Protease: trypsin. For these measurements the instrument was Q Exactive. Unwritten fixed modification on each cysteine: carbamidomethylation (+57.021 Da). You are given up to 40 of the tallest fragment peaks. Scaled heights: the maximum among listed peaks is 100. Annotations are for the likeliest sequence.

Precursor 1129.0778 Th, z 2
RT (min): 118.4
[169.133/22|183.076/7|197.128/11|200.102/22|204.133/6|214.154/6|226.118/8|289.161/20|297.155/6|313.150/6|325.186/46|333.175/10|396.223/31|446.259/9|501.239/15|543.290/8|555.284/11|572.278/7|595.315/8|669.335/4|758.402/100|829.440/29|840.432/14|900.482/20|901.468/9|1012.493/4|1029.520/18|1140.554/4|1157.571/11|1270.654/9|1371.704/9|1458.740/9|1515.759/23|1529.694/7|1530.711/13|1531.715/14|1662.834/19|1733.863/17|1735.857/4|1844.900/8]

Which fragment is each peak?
[(204.133, "y2"), (333.175, "y3"), (446.259, "y4"), (758.402, "y7"), (829.440, "y8"), (900.482, "y9"), (1029.520, "y10"), (1157.571, "y11"), (1270.654, "y12"), (1371.704, "y13"), (1458.740, "y14"), (1515.759, "y15"), (1662.834, "y16"), (1733.863, "y17"), (200.102, "b2"), (297.155, "b3"), (396.223, "b4"), (595.315, "b6"), (1012.493, "y10-NH3"), (1140.554, "y11-NH3"), (1844.900, "y18-NH3"), (183.076, "b2-NH3"), (169.133, "PV-CO internal"), (197.128, "PV internal"), (226.118, "QP internal"), (313.150, "PSQ internal"), (325.186, "QPV internal"), (543.290, "PVQAF internal")]

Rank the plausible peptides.
  AQPVQAFGSTLQEAAPSQLEGK | very strong

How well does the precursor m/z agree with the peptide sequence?
The expected m/z is 1129.0766, making the error +1.1 ppm.

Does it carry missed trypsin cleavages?
Zero.

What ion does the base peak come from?
At m/z 758.402: y7, corresponding to the last 7 residues (PSQLEGK), charge 1+.

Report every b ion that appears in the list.
b2, b3, b4 and b6.